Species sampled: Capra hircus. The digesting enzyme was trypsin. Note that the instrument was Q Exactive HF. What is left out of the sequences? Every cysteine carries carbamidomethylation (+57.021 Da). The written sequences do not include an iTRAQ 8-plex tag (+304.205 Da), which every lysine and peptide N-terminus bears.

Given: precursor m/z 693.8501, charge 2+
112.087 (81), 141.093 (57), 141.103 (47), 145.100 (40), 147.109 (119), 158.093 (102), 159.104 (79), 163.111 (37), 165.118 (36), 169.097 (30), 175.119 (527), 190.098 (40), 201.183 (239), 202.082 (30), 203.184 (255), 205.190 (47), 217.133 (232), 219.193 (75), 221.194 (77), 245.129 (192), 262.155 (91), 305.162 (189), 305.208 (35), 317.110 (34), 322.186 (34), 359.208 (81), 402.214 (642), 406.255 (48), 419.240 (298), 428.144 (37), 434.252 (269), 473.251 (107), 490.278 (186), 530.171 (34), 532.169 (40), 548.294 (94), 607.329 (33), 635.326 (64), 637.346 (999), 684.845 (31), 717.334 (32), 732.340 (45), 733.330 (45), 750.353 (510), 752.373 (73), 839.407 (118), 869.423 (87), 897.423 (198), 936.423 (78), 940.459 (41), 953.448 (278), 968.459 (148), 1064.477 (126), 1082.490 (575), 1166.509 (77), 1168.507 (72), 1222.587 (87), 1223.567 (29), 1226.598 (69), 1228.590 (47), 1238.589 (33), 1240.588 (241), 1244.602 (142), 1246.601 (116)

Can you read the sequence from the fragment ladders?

The precursor is at m/z 693.8501, its charge is 2+, and its neutral mass is 1385.686 Da.

Series: y; read from: C-terminus; start: water plus a proton (19.018):
y1 175.119: +156.101 = R
y2 322.186: +147.067 = F
y3 419.240: +97.054 = P
y4 490.278: +71.038 = A
y5 637.346: +147.068 = F
y6 752.373: +115.027 = D
y7 839.407: +87.034 = S
y8 953.448: +114.041 = N
Last y -> MH+ (whole peptide): 433.24 = E with the terminal +304.21

b series, reading in from the N-terminus, initial value a proton (1.007):
b1 434.252: +433.245 = E with the terminal +304.21
b2 548.294: +114.042 = N
b3 635.326: +87.032 = S
b4 750.353: +115.027 = D
b5 897.423: +147.070 = F
b6 968.459: +71.036 = A
From the final b ion to the full peptide (MH+, water subtracted): 400.22 = a stretch that the mass alone does not identify

With a calculated mass of 1385.688 Da, ENSDFAPFR is the matched peptide.

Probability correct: 0.99
Peak annotations: [(112.09, "imm(R-NH3)"), (141.10, "AP-CO internal"), (158.09, "y1-NH3"), (169.10, "AP internal"), (175.12, "y1"), (202.08, "NS internal"), (217.13, "PF-CO internal"), (245.13, "PF internal"), (305.16, "y2-NH3"), (317.11, "NSD internal"), (322.19, "y2"), (402.21, "y3-NH3"), (406.26, "a1"), (419.24, "y3"), (434.25, "b1"), (473.25, "y4-NH3"), (490.28, "y4"), (548.29, "b2"), (607.33, "a3"), (635.33, "b3"), (637.35, "y5"), (684.85, "p-H2O++"), (732.34, "b4-H2O"), (733.33, "b4-NH3"), (750.35, "b4"), (752.37, "y6"), (839.41, "y7"), (897.42, "b5"), (936.42, "y8-NH3"), (953.45, "y8"), (968.46, "b6")]